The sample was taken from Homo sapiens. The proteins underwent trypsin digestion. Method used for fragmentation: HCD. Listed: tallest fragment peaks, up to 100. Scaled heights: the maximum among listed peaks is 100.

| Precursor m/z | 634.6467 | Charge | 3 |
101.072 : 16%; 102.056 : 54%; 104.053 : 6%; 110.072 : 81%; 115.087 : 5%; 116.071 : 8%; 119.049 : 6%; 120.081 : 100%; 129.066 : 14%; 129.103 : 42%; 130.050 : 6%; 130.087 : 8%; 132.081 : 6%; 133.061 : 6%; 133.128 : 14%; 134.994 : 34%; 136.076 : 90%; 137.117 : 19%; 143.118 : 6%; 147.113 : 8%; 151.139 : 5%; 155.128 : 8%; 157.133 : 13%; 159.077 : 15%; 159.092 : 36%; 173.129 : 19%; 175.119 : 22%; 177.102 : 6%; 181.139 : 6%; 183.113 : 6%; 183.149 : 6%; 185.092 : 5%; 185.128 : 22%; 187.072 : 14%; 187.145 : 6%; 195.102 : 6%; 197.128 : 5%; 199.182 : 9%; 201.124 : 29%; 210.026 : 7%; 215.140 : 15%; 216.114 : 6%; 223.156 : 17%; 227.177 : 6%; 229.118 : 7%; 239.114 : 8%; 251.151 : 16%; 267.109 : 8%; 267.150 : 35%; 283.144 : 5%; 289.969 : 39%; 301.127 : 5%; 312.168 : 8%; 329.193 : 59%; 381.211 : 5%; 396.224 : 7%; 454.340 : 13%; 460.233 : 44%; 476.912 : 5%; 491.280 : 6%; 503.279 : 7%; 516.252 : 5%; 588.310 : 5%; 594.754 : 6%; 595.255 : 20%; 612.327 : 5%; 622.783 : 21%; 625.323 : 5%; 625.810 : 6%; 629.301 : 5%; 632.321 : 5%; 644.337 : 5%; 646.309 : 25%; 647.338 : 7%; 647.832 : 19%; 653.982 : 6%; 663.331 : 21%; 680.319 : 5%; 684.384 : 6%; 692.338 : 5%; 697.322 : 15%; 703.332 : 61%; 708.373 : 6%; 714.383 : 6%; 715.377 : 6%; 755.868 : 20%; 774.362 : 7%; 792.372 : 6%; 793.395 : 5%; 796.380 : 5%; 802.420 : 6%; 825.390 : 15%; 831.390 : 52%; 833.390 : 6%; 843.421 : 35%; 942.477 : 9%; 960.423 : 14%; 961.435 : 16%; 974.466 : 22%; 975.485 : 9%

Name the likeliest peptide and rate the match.
AGTGLKGEEVEGAGWMPGR (99%)

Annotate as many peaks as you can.
101.072 a2; 102.056 imm(E); 104.053 imm(M); 129.066 b2; 159.092 imm(W); 175.119 y1; 312.168 y3-17; 329.193 y3; 460.233 y4; 646.309 y5; 703.332 y6; 714.383 b8; 774.362 y7; 831.390 y8; 843.421 b9; 942.477 b10; 960.423 y9; 961.435 y9 M+1

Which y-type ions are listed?
y1, y3, y4, y5, y6, y7, y8 and y9.

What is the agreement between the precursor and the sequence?
The error is +4.3 ppm, given a calculated m/z of 634.6440.

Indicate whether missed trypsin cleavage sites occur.
1, C-terminal to K6.

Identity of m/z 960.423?
m/z 960.423 is labelled y9, which refers to the last 9 residues (EGAGWMPGR), charge 1+.